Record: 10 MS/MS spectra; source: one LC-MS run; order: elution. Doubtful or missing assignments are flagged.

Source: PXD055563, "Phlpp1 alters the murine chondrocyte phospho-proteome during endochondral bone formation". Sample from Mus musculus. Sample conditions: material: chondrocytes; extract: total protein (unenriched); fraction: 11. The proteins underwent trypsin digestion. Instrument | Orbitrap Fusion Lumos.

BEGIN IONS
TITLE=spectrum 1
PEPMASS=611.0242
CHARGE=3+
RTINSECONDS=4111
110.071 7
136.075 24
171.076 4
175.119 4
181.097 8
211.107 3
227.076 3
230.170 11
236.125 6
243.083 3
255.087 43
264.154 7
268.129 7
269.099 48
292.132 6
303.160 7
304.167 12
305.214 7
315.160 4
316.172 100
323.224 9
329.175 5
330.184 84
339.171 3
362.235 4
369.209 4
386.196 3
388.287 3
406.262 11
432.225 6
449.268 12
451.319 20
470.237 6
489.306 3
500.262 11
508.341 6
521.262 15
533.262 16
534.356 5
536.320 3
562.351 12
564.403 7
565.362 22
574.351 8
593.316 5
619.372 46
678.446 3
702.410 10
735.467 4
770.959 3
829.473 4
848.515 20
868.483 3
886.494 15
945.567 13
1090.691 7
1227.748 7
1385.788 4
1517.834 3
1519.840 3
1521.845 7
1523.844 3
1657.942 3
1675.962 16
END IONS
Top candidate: [TMTpro]-GSLGPP[Oxidation]GPP[Oxidation]GLGGK[TMTpro] - 70%; alternatively anything else - 30%
Measured neutral mass: 1830.051 Da
Peak labels:
m/z 451.32: y1
m/z 508.34: y2
m/z 565.36: y3
m/z 678.45: y4
m/z 735.47: y5
m/z 848.52: y6
m/z 945.57: y7
m/z 362.24: b1
m/z 449.27: b2
m/z 562.35: b3
m/z 619.37: b4
m/z 829.47: b6
m/z 886.49: b7
m/z 868.48: b7-18
m/z 534.36: a3
m/z 268.13: internal GPP[Oxidation]
m/z 305.21: tag ion

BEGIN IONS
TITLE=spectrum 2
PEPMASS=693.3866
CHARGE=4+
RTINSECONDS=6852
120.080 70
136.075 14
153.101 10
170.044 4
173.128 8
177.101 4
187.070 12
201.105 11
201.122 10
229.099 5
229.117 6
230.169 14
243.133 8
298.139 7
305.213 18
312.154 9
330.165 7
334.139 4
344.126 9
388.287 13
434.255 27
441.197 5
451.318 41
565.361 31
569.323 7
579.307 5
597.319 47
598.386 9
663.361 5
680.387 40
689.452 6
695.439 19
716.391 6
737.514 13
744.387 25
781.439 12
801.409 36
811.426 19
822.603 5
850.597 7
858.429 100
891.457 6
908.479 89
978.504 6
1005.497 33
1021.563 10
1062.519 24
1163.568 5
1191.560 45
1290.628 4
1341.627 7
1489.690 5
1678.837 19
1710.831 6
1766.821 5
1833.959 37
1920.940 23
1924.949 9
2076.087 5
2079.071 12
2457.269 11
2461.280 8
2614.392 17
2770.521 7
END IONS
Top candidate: [TMTpro]-K[TMTpro]IPNPDFFEDLEPFK[TMTpro] with a sodium ion in place of a proton (+21.982 Da); the site is not settled - 40%; alternatively anything else - 60%
Measured neutral mass: 2769.517 Da
Peak labels:
m/z 451.32: y1
m/z 598.39: y2
m/z 695.44: y3
m/z 1920.94: y13
m/z 737.51: b1
m/z 850.60: b2
m/z 1833.96: b10
m/z 2076.09: b12
m/z 908.48: b10-18(2+)
m/z 822.60: a2
m/z 2770.52: precursor
m/z 120.08: immonium F
m/z 305.21: tag ion

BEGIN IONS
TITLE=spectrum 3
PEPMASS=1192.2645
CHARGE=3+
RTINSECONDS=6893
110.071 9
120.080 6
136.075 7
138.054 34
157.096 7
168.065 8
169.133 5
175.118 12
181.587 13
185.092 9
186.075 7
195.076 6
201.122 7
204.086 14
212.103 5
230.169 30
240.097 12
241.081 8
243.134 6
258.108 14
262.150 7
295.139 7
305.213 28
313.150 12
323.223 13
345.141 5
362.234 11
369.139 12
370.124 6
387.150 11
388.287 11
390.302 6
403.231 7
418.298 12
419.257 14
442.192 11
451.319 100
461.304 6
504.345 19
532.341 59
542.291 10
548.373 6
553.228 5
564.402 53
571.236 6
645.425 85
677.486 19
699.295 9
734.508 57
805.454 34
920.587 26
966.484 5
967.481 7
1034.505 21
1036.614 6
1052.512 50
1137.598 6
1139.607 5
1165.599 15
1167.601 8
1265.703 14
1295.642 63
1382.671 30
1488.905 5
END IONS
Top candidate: [TMTpro]-GGLIC[Carbamidomethyl]C[Carbamidomethyl]SIESPSQEEQEVETDWGLLK[TMTpro] via the M+2 peak - 98%
Elemental formula: C141[13C]14H248N34[15N]4O53S2
Cleavages seen: 13 of 25
Measured neutral mass: 3573.772 Da (M+2 peak)
Stretches of unproven order: C6-S7, E9-V18, E19-D21
Peak labels:
m/z 451.32: y1
m/z 564.40: y2
m/z 677.49: y3
m/z 734.51: y4
m/z 920.59: y5
m/z 1265.70: y8
m/z 362.23: b1
m/z 419.26: b2
m/z 532.34: b3
m/z 645.43: b4
m/z 805.45: b5
m/z 1052.51: b7
m/z 1165.60: b8
m/z 1295.64: y20-18(2+)
m/z 1034.51: b7-18
m/z 504.35: a3
m/z 1137.60: a8
m/z 157.10: internal SP-28
m/z 185.09: internal SP
m/z 201.12: internal SI
m/z 240.10: internal QE-18
m/z 243.13: internal IE
m/z 258.11: internal QE
m/z 295.14: internal PSQ-18
m/z 313.15: internal PSQ
m/z 345.14: internal SQE
m/z 369.14: internal QEE-18
m/z 387.15: internal QEE
m/z 442.19: internal PSQE
m/z 571.24: internal PSQEE
m/z 699.30: internal PSQEEQ
m/z 305.21: tag ion

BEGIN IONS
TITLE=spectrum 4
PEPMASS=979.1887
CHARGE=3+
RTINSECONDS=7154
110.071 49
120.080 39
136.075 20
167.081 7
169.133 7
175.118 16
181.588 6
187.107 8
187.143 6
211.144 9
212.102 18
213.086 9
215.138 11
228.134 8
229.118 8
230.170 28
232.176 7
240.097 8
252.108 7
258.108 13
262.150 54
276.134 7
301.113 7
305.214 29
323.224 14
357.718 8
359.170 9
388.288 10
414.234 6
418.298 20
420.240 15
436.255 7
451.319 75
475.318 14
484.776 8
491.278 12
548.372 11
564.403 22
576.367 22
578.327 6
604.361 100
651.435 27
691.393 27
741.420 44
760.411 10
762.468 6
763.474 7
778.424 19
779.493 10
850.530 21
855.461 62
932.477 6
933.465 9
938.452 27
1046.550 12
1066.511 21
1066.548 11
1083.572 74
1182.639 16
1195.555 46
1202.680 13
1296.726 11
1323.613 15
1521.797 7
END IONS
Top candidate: [TMTpro]-DALSSC[Carbamidomethyl]QEQLSAFQTLAQSLK[TMTpro] via the M+2 peak - 95%
Elemental formula: C114[13C]14H211N29[15N]4O42S
Cleavages seen: 14 of 20
Measured neutral mass: 2934.544 Da (M+2 peak)
Stretches of unproven order: L10-L16
Peak labels:
m/z 451.32: y1
m/z 564.40: y2
m/z 651.44: y3
m/z 779.49: y4
m/z 850.53: y5
m/z 420.24: b1
m/z 491.28: b2
m/z 604.36: b3
m/z 691.39: b4
m/z 778.42: b5
m/z 938.45: b6
m/z 1066.51: b7
m/z 1195.56: b8
m/z 1323.61: b9
m/z 762.47: y4-17
m/z 760.41: b5-18
m/z 576.37: a3
m/z 187.14: internal TL-28
m/z 215.14: internal TL
m/z 240.10: internal QE-18
m/z 258.11: internal QE
m/z 276.13: internal FQ
m/z 414.23: internal QTLA
m/z 120.08: immonium F
m/z 305.21: tag ion
m/z 763.47: y4-17 13C

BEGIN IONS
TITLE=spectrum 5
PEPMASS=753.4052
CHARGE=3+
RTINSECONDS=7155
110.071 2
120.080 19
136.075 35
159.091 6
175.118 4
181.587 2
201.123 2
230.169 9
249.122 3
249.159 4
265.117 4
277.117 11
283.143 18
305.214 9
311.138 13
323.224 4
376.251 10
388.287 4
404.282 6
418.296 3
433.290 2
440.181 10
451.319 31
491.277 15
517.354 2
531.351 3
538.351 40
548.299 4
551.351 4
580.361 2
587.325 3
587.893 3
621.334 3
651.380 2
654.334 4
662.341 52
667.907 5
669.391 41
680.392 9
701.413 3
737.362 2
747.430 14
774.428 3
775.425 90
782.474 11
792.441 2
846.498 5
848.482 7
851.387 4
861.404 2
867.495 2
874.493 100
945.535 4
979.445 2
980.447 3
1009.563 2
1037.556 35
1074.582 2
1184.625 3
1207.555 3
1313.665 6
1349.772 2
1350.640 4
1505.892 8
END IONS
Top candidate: [TMTpro]-AN[Deamidated]GNLVYFEYIMSK[TMTpro] - 99%
Elemental formula: C92[13C]14H162N18[15N]4O29S
Cleavages seen: 13 of 13
Measured neutral mass: 2257.194 Da
Stretches of unproven order: none
Peak labels:
m/z 451.32: y1
m/z 538.35: y2
m/z 669.39: y3
m/z 782.47: y4
m/z 945.54: y5
m/z 1074.58: y6
m/z 376.25: b1
m/z 491.28: b2
m/z 548.30: b3
m/z 662.34: b4
m/z 775.43: b5
m/z 874.49: b6
m/z 1037.56: b7
m/z 1184.63: b8
m/z 1313.67: b9
m/z 651.38: y3-18
m/z 747.43: a5
m/z 846.50: a6
m/z 1009.56: a7
m/z 249.12: internal FE-28
m/z 277.12: internal FE
m/z 283.14: internal YF-28
m/z 311.14: internal YF
m/z 440.18: internal YFE
m/z 120.08: immonium F
m/z 136.08: immonium Y
m/z 305.21: tag ion

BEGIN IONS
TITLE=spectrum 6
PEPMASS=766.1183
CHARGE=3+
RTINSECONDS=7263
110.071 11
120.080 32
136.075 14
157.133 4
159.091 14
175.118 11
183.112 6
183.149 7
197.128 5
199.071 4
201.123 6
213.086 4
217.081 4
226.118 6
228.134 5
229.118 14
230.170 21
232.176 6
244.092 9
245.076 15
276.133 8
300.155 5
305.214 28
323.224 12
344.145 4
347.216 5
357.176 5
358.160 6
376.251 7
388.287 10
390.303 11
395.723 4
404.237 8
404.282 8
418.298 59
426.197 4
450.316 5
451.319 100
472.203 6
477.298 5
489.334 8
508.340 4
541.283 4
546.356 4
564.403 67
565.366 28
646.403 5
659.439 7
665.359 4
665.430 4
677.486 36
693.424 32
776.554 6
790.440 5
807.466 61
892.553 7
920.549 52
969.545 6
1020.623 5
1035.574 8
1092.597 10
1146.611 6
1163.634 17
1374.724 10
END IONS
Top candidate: [TMTpro]-IFQNLN[Deamidated]GALDEVILK[TMTpro] - 99%
Elemental formula: C93[13C]14H176N20[15N]4O30
Cleavages seen: 13 of 14
Measured neutral mass: 2295.333 Da
Stretches of unproven order: D10-E11
Peak labels:
m/z 451.32: y1
m/z 564.40: y2
m/z 677.49: y3
m/z 776.55: y4
m/z 1020.62: y6
m/z 418.30: b1
m/z 565.37: b2
m/z 693.42: b3
m/z 807.47: b4
m/z 920.55: b5
m/z 1035.57: b6
m/z 1092.60: b7
m/z 1163.63: b8
m/z 790.44: b4-17
m/z 1146.61: b8-17
m/z 1374.72: b10-17
m/z 390.30: a1
m/z 665.43: a3
m/z 892.55: a5
m/z 201.12: internal LN[Deamidated]-28
m/z 217.08: internal DE-28
m/z 228.13: internal NL
m/z 229.12: internal LN[Deamidated]
m/z 244.09: internal N[Deamidated]GA
m/z 245.08: internal DE
m/z 276.13: internal FQ
m/z 300.16: internal ALD
m/z 344.15: internal DEV
m/z 357.18: internal LN[Deamidated]GA
m/z 358.16: internal LDE
m/z 120.08: immonium F
m/z 305.21: tag ion

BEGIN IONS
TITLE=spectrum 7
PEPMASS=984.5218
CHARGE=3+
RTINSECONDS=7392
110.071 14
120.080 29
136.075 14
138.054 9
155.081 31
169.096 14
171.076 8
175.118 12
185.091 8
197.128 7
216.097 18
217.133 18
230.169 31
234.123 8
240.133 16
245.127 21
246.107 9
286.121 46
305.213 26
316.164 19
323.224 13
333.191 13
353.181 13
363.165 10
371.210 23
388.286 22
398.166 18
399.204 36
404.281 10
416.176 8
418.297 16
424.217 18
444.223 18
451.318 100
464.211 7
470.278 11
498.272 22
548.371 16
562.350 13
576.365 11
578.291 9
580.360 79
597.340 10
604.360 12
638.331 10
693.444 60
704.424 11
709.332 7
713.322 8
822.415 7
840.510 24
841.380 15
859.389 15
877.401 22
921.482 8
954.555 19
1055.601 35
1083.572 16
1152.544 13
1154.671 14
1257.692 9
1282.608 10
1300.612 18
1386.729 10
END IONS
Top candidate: SGTSTPFAQPSPAAPGMLVVTNFLEK[TMTpro] - 90%
Elemental formula: C127[13C]7H212N30[15N]2O40S
Cleavages seen: 10 of 25
Measured neutral mass: 2950.544 Da
Stretches of unproven order: S1-T3, S4-Q9, P10-A14, P15-V19
Peak labels:
m/z 451.32: y1
m/z 580.36: y2
m/z 693.44: y3
m/z 840.51: y4
m/z 954.56: y5
m/z 1055.60: y6
m/z 1154.67: y7
m/z 246.11: b3
m/z 877.40: b9
m/z 1300.61: b14
m/z 562.35: y2-18
m/z 416.18: b5-18
m/z 859.39: b9-18
m/z 1282.61: b14-18
m/z 240.13: internal PAA
m/z 286.12: internal PGM
m/z 316.16: internal PFA
m/z 353.18: internal PSPA
m/z 363.17: internal TNF
m/z 399.20: internal PGML
m/z 424.22: internal PSPAA
m/z 444.22: internal PFAQ
m/z 498.27: internal PGMLV
m/z 597.34: internal PGMLVV
m/z 120.08: immonium F
m/z 305.21: tag ion

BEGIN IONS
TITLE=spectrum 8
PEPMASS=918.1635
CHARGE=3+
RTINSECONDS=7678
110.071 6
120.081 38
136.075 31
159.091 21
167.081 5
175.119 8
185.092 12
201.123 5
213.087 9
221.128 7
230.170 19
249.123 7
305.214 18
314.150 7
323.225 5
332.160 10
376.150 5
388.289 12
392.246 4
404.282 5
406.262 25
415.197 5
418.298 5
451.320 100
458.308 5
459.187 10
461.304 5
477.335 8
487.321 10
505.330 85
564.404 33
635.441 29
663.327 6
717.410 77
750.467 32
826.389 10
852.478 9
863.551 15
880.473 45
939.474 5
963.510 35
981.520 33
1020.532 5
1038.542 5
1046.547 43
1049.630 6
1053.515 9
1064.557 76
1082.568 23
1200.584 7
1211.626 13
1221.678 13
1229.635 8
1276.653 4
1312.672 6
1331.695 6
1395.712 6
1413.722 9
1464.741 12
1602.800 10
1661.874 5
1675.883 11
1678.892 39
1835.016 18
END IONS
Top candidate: [TMTpro]-TVPDYTTFTTVGDWLDAIK[TMTpro] via the M+1 peak - 99%
Elemental formula: C115[13C]14H197N23[15N]4O38
Cleavages seen: 14 of 18
Measured neutral mass: 2751.469 Da (M+1 peak)
Stretches of unproven order: P3-D4, T9-V11, G12-D13
Peak labels:
m/z 451.32: y1
m/z 564.40: y2
m/z 635.44: y3
m/z 750.47: y4
m/z 863.55: y5
m/z 1049.63: y6
m/z 1221.68: y8
m/z 406.26: b1
m/z 505.33: b2
m/z 717.41: b4
m/z 880.47: b5
m/z 981.52: b6
m/z 1082.57: b7
m/z 1229.64: b8
m/z 487.32: b2-18
m/z 963.51: b6-18
m/z 1064.56: b7-18
m/z 1211.63: b8-18
m/z 1312.67: b9-18
m/z 1413.72: b10-18
m/z 477.34: a2
m/z 852.48: a5
m/z 185.09: internal PD-28
m/z 201.12: internal TV
m/z 213.09: internal PD
m/z 221.13: internal TF-28
m/z 249.12: internal TF
m/z 376.15: internal PDY
m/z 415.20: internal DWL
m/z 120.08: immonium F
m/z 136.08: immonium Y
m/z 159.09: immonium W
m/z 305.21: tag ion

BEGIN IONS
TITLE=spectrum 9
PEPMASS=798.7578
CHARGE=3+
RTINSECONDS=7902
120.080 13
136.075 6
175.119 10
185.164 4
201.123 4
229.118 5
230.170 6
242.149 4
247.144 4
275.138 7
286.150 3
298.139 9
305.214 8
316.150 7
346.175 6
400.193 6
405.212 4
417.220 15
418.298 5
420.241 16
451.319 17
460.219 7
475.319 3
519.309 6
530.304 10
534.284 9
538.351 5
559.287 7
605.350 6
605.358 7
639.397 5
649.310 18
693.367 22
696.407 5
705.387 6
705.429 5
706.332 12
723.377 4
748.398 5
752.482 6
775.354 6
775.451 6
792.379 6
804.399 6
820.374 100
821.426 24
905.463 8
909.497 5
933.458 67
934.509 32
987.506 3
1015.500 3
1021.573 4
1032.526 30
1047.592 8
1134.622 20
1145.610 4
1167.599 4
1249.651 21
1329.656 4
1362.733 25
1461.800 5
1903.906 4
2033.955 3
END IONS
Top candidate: [TMTpro]-N[Deamidated]NDGNLVIDSLLQYINQR - 95%
Elemental formula: C97[13C]7H169N27[15N]2O35
Cleavages seen: 16 of 17
Measured neutral mass: 2393.252 Da
Stretches of unproven order: N16-Q17
Peak labels:
m/z 175.12: y1
m/z 417.22: y3
m/z 530.30: y4
m/z 693.37: y5
m/z 821.43: y6
m/z 934.51: y7
m/z 1047.59: y8
m/z 1134.62: y9
m/z 1249.65: y10
m/z 1362.73: y11
m/z 1461.80: y12
m/z 420.24: b1
m/z 534.28: b2
m/z 649.31: b3
m/z 706.33: b4
m/z 820.37: b5
m/z 933.46: b6
m/z 1032.53: b7
m/z 1145.61: b8
m/z 286.15: y2-17
m/z 400.19: y3-17
m/z 804.40: y6-17
m/z 1015.50: b7-17
m/z 1329.66: b10-18
m/z 792.38: a5
m/z 905.46: a6
m/z 201.12: internal SL
m/z 229.12: internal ID
m/z 242.15: internal LQ
m/z 298.14: internal IDS-18
m/z 316.15: internal IDS
m/z 405.21: internal LQY
m/z 136.08: immonium Y
m/z 305.21: tag ion

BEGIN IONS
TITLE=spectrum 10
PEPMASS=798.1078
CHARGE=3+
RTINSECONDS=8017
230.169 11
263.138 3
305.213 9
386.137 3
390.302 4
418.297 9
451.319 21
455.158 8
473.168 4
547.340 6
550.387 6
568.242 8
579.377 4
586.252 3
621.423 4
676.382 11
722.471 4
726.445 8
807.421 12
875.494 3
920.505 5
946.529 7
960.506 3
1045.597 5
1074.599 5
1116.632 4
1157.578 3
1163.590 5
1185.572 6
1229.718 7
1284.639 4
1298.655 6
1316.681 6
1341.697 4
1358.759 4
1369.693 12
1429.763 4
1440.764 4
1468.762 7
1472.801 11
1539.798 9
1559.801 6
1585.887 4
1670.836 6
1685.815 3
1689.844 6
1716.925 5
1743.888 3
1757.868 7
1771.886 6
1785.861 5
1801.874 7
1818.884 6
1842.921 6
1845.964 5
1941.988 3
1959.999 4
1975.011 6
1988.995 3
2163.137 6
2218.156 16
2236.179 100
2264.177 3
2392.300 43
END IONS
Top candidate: [TMTpro]-LEEMINELAVAMTAVK[TMTpro] with a sodium ion in place of a proton (+21.982 Da); the site is not settled - 90%
Measured neutral mass: 2391.302 Da
Peak labels:
m/z 451.32: y1
m/z 550.39: y2
m/z 621.42: y3
m/z 722.47: y4
m/z 1358.76: y10
m/z 1472.80: y11
m/z 1585.89: y12
m/z 1716.93: y13
m/z 1845.96: y14
m/z 1975.01: y15
m/z 418.30: b1
m/z 547.34: b2
m/z 676.38: b3
m/z 807.42: b4
m/z 920.51: b5
m/z 1185.57: b7
m/z 1298.66: b8
m/z 1369.69: b9
m/z 1468.76: b10
m/z 1539.80: b11
m/z 1670.84: b12
m/z 1771.89: b13
m/z 1842.92: b14
m/z 1941.99: b15
m/z 390.30: a1
m/z 1157.58: a7
m/z 1341.70: a9
m/z 1440.76: a10
m/z 1743.89: a13
m/z 2392.30: precursor
m/z 305.21: tag ion